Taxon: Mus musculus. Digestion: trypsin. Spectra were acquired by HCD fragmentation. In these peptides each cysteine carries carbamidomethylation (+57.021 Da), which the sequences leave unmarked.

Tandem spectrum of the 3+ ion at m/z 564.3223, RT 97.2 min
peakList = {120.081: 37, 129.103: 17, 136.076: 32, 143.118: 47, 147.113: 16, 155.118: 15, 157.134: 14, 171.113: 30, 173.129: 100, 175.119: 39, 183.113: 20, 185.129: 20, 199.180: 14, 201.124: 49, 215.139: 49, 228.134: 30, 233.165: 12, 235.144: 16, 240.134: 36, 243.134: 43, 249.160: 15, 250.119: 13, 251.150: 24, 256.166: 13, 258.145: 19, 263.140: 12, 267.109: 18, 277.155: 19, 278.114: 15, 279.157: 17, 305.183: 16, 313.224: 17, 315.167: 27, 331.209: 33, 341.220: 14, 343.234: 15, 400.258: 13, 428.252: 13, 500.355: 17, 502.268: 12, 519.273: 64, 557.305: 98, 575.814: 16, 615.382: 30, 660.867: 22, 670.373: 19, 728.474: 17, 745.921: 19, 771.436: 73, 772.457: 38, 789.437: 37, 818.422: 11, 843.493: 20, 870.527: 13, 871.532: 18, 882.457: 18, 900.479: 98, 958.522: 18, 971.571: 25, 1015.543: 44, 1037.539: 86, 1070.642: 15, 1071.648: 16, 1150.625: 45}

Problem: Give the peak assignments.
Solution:
175.12,y(1)
331.21,y(3)
557.31,y(5)
279.16,y(5)²⁺
771.44,y(7)
900.48,y(8)
1037.54,y(9)
519.27,y(9)²⁺
1150.63,y(10)
575.81,y(10)²⁺
660.87,y(12)²⁺
745.92,y(14)²⁺
789.44,y(15)²⁺
201.12,b(2)
258.15,b(3)
428.25,b(5)
183.11,b(2)-H2O
240.13,b(3)-H2O
173.13,a(2)
400.26,a(5)
215.14,int TL
228.13,int GIG
251.15,int LH
267.11,int HE
315.17,int SGIG
341.22,int GIGI

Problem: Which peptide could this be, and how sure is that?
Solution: LSGIGILHETLPEVGR - confident
Probable co-eluting peptide: LGDDIDLIVR [z=2] - b(2) 171.11, y(4) 500.36, y(5) 615.38, y(7) 843.49, y(8) 958.52, y(9) 1015.54